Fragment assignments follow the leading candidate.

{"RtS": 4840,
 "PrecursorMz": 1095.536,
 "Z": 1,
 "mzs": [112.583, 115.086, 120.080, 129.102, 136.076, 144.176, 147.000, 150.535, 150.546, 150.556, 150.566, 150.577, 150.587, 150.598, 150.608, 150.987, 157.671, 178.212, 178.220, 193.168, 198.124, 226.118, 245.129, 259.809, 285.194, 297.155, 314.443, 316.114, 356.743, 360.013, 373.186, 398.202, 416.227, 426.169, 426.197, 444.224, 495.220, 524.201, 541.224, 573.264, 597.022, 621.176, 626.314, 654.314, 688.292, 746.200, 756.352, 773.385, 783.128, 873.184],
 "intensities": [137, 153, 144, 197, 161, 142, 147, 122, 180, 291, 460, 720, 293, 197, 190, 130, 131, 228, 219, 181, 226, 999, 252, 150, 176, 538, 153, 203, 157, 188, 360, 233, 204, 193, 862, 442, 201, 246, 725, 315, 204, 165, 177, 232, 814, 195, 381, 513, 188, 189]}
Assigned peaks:
245.129 → b2+ +FP
373.186 → b3+ +Q
444.224 → b4+ +A
573.264 → b5+ +E
688.292 → b6+ +D
416.227 → a4+
120.080 → imm(F)
136.076 → imm(Y)
Interpretation: FPQAEDLYL
Est. probability: 0.98
Runners-up: none close
Mods: none
Formula: C52H74N10O16
Calculated monoisotopic mass: 1094.5284 Da
Intensity explained: 19%
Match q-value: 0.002
Protein match: Ceramide synthase 6 (CERS6, Q6ZMG9)
Species: Homo sapiens

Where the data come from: The sample was obtained from Homo sapiens. Sample details: extract: HLA-I bound peptides (immunoprecipitation). Undigested sample; no protease applied. These are HCD spectra acquired on Orbitrap Fusion Lumos.